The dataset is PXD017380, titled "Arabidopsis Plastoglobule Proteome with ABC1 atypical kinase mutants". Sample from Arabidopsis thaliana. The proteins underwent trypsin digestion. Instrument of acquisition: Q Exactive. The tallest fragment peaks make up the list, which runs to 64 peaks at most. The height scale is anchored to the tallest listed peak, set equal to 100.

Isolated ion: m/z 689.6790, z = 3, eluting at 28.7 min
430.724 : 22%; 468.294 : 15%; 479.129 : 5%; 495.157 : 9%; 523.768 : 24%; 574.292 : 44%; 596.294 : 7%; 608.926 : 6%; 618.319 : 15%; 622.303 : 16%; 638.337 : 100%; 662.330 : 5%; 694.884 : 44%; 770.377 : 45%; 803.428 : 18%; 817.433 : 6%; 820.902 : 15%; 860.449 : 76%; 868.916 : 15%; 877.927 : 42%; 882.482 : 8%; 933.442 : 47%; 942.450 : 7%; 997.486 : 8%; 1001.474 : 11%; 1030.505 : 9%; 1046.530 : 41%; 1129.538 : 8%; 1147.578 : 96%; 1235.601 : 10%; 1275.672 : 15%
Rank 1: ALQNTC(+47.98)LKTWGGKEENVK
ID confidence: highly likely, 90%
Other contenders: none
Mods: trioxidation on C6 | Molecular formula: C87H143N25O31S | Precursor mass error: +2.4 ppm | Source protein: Fructose-bisphosphate aldolase 1, chloroplastic (FBA1, Q9SJU4) | Location: 341-358 | Protein's organism: Arabidopsis thaliana | Neutral mass: 2066.015 Da | Order not fixed by the main ion series: A1-Q3, G12-K18
Interpreted peaks: 430.72 = y8²⁺ | 523.77 = y9²⁺ | 574.29 = y10²⁺ | 638.34 = y11²⁺ | 694.88 = y12²⁺ | 770.38 = y13²⁺ | 803.43 = y7 | 820.90 = y14²⁺ | 860.45 = y8 | 868.92 = y15-H2O²⁺ | 877.93 = y15²⁺ | 933.44 = y16-NH3²⁺ | 1046.53 = y9 | 1147.58 = y10 | 1275.67 = y11